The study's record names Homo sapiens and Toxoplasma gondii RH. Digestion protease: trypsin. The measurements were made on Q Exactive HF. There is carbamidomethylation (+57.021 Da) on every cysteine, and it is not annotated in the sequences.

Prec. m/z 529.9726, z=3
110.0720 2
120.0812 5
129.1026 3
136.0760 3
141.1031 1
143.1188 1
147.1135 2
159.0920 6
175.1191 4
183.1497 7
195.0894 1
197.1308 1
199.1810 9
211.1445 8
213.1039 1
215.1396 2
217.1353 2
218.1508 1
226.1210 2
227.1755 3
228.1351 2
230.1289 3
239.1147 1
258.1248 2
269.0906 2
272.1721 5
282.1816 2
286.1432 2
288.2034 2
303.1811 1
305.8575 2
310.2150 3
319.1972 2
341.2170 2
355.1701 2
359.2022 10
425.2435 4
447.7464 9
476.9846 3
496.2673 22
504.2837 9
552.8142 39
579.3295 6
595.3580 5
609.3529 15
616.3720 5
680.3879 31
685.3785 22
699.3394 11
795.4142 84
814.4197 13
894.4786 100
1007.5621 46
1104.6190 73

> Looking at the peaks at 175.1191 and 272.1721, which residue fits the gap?
It works out to 97.0530, which fits proline (P) (residue mass 97.0528).

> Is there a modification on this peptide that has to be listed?
No, none.

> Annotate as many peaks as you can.
175.1191  y1
272.1721  y2
359.2022  y3
496.2673  y4
609.3529  y5
680.3879  y6
795.4142  y7
894.4786  y8
447.7464  y8++
1007.5621  y9
504.2837  y9++
1104.6190  y10
552.8142  y10++
227.1755  b2
579.3295  y11-H2O++
199.1810  a2
183.1497  internal-PL-CO
211.1445  internal-PL
230.1289  internal-WA-CO
258.1248  internal-WA
282.1816  internal-APL
310.2150  internal-PLV
425.2435  internal-PLVD
110.0720  imm. H
159.0920  imm. W

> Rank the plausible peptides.
1. LLWAPLVDALHSPR | very strong